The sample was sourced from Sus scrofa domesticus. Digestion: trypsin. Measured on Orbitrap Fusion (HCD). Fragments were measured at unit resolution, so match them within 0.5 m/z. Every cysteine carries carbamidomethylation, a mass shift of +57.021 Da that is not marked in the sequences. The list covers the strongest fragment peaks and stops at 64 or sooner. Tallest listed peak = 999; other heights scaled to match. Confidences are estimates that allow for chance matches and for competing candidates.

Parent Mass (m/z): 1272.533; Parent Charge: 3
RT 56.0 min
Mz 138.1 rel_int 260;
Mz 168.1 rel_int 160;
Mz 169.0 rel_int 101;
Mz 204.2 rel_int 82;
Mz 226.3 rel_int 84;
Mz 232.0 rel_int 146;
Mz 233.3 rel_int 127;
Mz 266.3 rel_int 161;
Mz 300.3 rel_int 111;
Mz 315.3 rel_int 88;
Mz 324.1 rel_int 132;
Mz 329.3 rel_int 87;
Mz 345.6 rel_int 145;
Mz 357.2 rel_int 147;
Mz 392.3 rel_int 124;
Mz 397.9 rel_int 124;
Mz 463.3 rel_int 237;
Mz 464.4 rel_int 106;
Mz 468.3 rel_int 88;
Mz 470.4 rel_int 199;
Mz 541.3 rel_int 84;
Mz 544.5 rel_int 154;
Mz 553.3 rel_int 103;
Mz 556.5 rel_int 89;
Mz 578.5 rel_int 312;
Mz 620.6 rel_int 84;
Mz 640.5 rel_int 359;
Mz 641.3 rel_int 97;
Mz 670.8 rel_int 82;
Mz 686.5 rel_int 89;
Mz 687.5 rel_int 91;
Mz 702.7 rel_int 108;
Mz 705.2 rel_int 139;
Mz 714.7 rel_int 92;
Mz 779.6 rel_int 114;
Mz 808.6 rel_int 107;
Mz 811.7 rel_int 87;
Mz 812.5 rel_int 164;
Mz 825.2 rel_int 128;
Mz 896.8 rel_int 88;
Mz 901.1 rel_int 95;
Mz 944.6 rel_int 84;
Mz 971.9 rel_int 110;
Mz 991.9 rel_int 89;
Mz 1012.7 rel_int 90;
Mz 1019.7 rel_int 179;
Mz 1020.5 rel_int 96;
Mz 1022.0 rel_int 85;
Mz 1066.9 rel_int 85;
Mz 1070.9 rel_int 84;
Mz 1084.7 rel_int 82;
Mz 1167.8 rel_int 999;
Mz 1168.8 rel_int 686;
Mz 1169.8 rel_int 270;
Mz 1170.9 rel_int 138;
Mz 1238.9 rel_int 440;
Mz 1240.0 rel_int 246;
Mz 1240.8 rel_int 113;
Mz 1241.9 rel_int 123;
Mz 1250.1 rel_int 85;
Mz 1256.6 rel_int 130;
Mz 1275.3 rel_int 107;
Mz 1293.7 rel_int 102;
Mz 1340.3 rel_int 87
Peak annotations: a_3 (226.3), y_3 (392.3), y_4 (463.3), b_6 (556.5), y_5 (578.5), y_12^2+ (670.8), b_10 (1019.7), b_10 M+1 (1020.5), y_9 (1070.9), y_10 (1167.8), y_10 M+1 (1168.8), y_11 (1238.9), y_11 M+1 (1240.0), b_13 (1293.7)
Shortlist:
* VPGSSQSCSEGCGPAGCPVCLAEETAPYESLN(+0.98)ACGR (high)
PTMs: deamidation on N32
Formula: C152H239N45O60S5
Theoretical neutral mass: 3814.5637 Da
Intensity explained: 38%
Order not shown by the fragments: V1-Q6, S7-E10, G11-G13, P14-E24, Y28-L31, C34-R36